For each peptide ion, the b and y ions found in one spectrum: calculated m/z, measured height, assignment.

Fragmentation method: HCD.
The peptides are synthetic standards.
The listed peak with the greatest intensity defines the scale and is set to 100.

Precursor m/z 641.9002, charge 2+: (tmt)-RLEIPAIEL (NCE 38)
132.102	9	y1
261.145	5	y2
371.245	10	b4²⁺
374.229	2	y3
386.271	3	b1
419.771	41	b5²⁺
455.290	100	b6²⁺
499.355	1	b2
511.832	43	b7²⁺
542.318	5	y5
576.353	48	b8²⁺
628.398	20	b3
741.482	14	b4
838.535	1	b5
909.572	42	b6
1022.656	11	b7
1151.699	4	b8

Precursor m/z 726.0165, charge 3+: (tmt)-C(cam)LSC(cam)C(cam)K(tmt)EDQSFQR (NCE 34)
175.119	33	y1
390.201	22	b1
634.322	11	b6²⁺
665.337	67	y5
698.843	11	b7²⁺
756.357	100	b8²⁺
820.386	22	b9²⁺
837.382	11	y11²⁺
863.902	22	b10²⁺
893.924	11	y12²⁺
1001.465	22	b12²⁺

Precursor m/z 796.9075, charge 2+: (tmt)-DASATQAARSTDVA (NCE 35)
345.197	22	b1
416.234	7	b2
503.266	7	b3
551.296	7	b9²⁺
574.303	7	b4
675.351	7	b5
702.849	100	b12²⁺
752.384	15	b13²⁺
790.405	5	y8
803.410	12	b6
874.447	7	b7
918.464	2	y9
945.484	5	b8
1019.512	5	y10
1090.549	5	y11
1177.581	7	y12
1248.618	15	y13

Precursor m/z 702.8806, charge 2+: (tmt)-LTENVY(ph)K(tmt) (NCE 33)
343.254	100	b1
376.276	43	y1
444.302	39	b2
573.345	58	b3
619.305	39	y2
687.387	38	b4
718.374	32	y3
786.456	28	b5
832.417	44	y4
961.459	14	y5
1029.486	9	b6
1062.507	56	y6

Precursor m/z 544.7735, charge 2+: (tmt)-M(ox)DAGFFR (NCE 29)
175.119	33	y1
322.187	1	y2
377.206	4	b1
492.233	39	b2
526.277	4	y4
563.270	3	b3
597.314	100	y5
620.291	7	b4
712.341	14	y6
767.360	25	b5
914.428	14	b6

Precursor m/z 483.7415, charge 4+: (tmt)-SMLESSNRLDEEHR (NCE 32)
156.593	2	y2²⁺
175.119	27	y1
312.178	25	y2
317.202	22	b1
414.866	9	y10³⁺
441.220	6	y3
448.243	93	b2
534.763	10	y8²⁺
561.327	54	b3
570.263	15	y4
578.279	36	y9²⁺
621.795	100	y10²⁺
685.290	4	y5
686.316	47	y11²⁺
690.369	15	b4
742.858	5	y12²⁺

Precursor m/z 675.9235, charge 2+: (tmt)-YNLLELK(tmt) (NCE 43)
366.247	5	y4²⁺
376.276	84	y1
393.234	65	b1
489.360	60	y2
507.276	100	b2
618.402	37	y3
620.361	62	b3
731.486	26	y4
733.445	36	b4
844.570	8	y5
862.487	44	b5
958.613	13	y6
975.571	8	b6